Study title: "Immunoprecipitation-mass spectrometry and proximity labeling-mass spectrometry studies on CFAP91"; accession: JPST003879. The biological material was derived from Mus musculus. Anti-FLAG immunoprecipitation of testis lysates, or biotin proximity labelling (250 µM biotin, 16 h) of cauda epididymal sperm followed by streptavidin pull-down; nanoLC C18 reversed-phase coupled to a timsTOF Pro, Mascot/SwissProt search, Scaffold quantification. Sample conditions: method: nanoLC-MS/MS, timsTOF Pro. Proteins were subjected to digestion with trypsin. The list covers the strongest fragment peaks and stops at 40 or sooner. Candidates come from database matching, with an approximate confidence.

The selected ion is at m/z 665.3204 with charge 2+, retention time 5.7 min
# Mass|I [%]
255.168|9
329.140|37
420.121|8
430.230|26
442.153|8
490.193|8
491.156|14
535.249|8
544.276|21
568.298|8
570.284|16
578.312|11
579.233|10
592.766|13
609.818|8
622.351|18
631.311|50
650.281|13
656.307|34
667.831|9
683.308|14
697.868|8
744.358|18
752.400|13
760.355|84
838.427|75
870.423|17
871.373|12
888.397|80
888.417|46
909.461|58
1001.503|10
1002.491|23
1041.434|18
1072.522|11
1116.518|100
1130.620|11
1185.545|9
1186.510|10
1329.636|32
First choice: (+57.02)-GVDLQESNPASR (70%); something else (30%)
Observed mass: 1328.626 Da
Annotated peaks:
430.230  y4
544.276  y5
631.311  y6
760.355  y7
888.417  y8
1001.503  y9
1116.518  y10
329.140  b3
570.284  b5
870.423  y8-H2O
871.373  y8-NH3
656.307  precursor-H2O++
1329.636  precursor